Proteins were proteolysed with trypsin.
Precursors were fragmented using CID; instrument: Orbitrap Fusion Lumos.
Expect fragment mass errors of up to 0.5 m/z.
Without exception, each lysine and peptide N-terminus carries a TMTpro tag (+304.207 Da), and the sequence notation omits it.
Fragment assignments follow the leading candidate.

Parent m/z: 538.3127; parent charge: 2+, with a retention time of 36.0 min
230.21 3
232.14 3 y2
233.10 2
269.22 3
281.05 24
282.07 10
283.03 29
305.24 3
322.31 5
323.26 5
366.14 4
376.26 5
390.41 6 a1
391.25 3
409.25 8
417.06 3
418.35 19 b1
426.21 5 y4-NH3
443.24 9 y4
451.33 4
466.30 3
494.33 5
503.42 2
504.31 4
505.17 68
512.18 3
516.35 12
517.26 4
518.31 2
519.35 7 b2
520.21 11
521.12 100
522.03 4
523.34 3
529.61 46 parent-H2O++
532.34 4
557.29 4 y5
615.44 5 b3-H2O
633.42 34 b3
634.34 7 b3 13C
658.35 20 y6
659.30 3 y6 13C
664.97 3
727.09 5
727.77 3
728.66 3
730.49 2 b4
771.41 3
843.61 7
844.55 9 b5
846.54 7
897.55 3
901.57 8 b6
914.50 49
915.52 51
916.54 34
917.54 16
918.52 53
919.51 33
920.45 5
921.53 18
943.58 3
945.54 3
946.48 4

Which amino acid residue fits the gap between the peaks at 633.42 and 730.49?
That is a gap of 97.07, so it matches proline (P) (residue mass 97.05).

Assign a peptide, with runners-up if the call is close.
1. LTNPNGR (confidence 98%)